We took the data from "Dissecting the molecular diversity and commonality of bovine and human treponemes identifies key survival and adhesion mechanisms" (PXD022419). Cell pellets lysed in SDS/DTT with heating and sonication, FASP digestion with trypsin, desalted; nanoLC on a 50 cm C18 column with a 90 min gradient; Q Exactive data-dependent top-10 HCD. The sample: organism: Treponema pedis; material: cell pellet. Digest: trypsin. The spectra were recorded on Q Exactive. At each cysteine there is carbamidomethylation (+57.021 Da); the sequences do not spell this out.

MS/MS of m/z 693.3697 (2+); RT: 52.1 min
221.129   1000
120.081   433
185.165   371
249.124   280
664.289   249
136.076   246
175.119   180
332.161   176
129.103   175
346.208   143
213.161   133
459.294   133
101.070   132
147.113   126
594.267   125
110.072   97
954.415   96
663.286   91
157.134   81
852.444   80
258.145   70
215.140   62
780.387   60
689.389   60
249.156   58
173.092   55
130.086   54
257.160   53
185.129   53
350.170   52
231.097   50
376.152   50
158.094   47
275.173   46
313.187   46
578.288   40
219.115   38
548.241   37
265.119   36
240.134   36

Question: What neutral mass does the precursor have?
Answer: M = (m/z − 1.00728) × 2 = 1384.725 Da.

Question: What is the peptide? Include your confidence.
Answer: TFTALYTELAQK - secure

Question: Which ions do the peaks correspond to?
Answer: imm(Q) 101.070; imm(F) 120.081; y1-H2O 129.103; y1-NH3 130.086; imm(Y) 136.076; y1 147.113; AL-CO internal 157.134; TA internal 173.092; AL internal 185.129; a2 221.129; TE internal 231.097; b2 249.124; y2-H2O 257.160; y2-NH3 258.145; YT internal 265.119; y2 275.173; LAQ internal 313.187; b3-H2O 332.161; y3 346.208; b3 350.170; y4 459.294; y6 689.389; b7-H2O 780.387; y7 852.444

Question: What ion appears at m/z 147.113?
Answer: What appears at m/z 147.113 is y1, namely the last residue (K), charge 1+.